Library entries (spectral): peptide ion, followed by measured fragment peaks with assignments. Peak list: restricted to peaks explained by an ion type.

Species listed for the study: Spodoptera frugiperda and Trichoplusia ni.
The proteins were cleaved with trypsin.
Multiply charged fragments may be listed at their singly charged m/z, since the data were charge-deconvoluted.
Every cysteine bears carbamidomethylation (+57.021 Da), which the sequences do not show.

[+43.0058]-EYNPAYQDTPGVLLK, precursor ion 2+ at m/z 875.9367
136.076 23 <imm. Y>
145.061 10 <a1>
147.113 10 <y1>
169.097 18 <internal-PA>
173.055 50 <b1>
254.150 13 <internal-PGV>
278.113 22 <internal-YN>
336.121 18 <b2>
373.280 20 <y3>
450.163 15 <b3>
460.221 17 <internal-PAYQ>
626.425 53 <y6>
727.471 19 <y7>
970.546 24 <y9>
1133.628 43 <y10>
1301.712 100 <y12>
Probability: 90%

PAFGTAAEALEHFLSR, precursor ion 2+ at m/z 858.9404
141.102 25 <a2>
169.097 50 <b2>
175.119 7 <y1>
316.166 20 <b3>
373.187 5 <b4>
375.237 7 <y3>
456.228 5 <b5-H2O>
474.232 7 <b5>
522.307 8 <y4>
527.262 7 <b6-H2O>
616.312 5 <b7>
659.364 26 <y5>
788.407 33 <y6>
798.387 6 <b9-H2O>
849.921 7 <precursor-H2O 2+>
901.492 39 <y7>
972.528 56 <y8>
1101.571 58 <y9>
1172.605 99 <y10>
1243.646 49 <y11>
1344.690 40 <y12>
1401.723 75 <y13>
1548.779 64 <y14>
1716.881 100 <precursor>
Probability: 99%

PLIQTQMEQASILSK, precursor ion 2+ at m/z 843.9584
129.102 4 <y1-H2O>
130.086 4 <y1-NH3>
147.112 14 <y1>
183.150 71 <a2>
211.144 100 <b2>
234.145 26 <y2>
242.151 16 <internal-IQ>
324.229 23 <b3>
347.230 22 <y3>
452.289 19 <b4>
460.309 5 <y4>
547.341 14 <y5>
618.384 15 <y6>
681.398 7 <b6>
746.442 15 <y7>
812.449 5 <b7>
875.490 18 <y8>
1006.531 29 <y9>
1117.567 7 <y10-NH3>
1134.581 26 <y10>
1209.609 15 <b11-H2O>
1235.635 77 <y11>
1346.659 19 <y12-NH3>
1363.693 45 <y12>
1476.762 19 <y13>
Probability: 99%

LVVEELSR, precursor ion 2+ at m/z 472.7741
158.092 2 <y1-NH3>
175.119 16 <y1>
185.165 46 <a2>
201.123 6 <internal-LS>
213.160 20 <b2>
229.119 3 <internal-VE>
262.152 2 <y2>
375.236 15 <y3>
486.265 2 <y4-H2O>
487.249 2 <y4-NH3>
504.278 37 <y4>
633.321 29 <y5>
732.389 100 <y6>
831.457 15 <y7>
Probability: 99%